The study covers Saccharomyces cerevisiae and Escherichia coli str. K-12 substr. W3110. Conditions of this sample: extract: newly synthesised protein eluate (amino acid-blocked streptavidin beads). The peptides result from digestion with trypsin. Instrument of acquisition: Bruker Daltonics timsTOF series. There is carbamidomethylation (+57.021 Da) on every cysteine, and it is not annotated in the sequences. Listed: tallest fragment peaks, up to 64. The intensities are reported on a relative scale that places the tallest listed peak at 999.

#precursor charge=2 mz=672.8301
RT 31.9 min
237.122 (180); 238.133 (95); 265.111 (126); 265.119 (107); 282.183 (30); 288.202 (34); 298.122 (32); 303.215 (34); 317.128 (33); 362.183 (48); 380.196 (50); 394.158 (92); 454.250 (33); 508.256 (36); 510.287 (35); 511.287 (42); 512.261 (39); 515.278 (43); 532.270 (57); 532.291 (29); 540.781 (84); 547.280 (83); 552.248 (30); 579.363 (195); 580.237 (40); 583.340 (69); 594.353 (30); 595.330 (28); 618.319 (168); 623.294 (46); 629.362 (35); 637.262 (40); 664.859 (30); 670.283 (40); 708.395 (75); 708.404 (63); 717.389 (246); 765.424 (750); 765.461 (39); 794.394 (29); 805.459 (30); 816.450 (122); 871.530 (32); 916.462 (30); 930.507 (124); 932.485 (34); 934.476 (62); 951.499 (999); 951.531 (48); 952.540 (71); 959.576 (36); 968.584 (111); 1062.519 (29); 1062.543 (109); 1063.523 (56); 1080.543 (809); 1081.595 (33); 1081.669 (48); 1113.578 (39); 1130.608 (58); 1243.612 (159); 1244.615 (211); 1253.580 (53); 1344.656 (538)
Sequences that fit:
* TYEWGEYLKR, probability 99%
PTMs: none; Chemical formula: C63H89N15O18; Calculated mass: 1343.6510 Da; Mass error: -4.0 ppm; Cleavages seen: 7 of 9; Source protein: Dipeptide-binding protein (dppA, P23847); Location: 411-420; Taxon: Escherichia coli; Peptide ends: one end was not made by the enzyme; Order not fixed by the main ion series: Y7-L8, K9-R10
Assigned peaks: 951.50 [y(7)]; 1080.54 [y(8)]; 765.42 [y(6)]; 1344.66 [p]; 1244.62 [y(9) isotope]; 579.36 [y(4)]; 237.12 [a(2)]; 1243.61 [y(9)]; 1062.54 [y(8)-H2O]; 265.12 [b(2)]; 394.16 [b(3)]; 540.78 [y(8)++]; 708.40 [y(5)]; 934.48 [y(7)-NH3]; 532.27 [y(8)-NH3++]; 1063.52 [y(8)-NH3]; 637.26 [b(5)]; 580.24 [b(4)]; 303.22 [y(2)]; 552.25 [a(4)]